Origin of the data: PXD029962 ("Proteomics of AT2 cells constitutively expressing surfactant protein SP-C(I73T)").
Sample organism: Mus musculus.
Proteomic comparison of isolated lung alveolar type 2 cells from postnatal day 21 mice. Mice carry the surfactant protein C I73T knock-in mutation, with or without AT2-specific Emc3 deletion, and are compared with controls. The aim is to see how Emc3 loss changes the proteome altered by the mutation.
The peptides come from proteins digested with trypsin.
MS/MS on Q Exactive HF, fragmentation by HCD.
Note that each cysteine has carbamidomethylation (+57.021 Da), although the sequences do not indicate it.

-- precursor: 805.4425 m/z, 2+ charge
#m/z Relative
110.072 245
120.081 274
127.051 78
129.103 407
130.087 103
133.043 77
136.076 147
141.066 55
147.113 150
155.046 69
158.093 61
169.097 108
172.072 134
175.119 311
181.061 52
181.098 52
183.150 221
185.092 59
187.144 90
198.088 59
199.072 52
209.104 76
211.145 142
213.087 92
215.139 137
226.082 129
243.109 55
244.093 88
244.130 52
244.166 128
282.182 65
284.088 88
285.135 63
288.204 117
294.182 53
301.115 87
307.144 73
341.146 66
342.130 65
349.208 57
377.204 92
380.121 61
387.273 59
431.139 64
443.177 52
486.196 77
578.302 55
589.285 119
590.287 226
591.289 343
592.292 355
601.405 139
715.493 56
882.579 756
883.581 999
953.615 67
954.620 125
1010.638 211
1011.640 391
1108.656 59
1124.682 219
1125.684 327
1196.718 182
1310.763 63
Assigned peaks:
882.579	y8
175.119	y1
1124.682	y11
1010.638	y10
601.405	y5
172.072	b2
284.088	b3-17
301.115	b3
486.196	b5
155.046	b2-17
953.615	y9
282.182	PAI internal
158.093	y1-17
387.273	y3
243.109	ANG internal
Ranking:
1. GNENANGAPAITLLVR | 99%
Calculated monoisotopic mass: 1608.8584 Da | Matched intensity: 25% | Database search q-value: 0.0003 | Observed mass: 1608.870 Da | Residues whose order the peaks leave open: G1-N2, N4-A5, P9-I11, T12-L13, L14-V15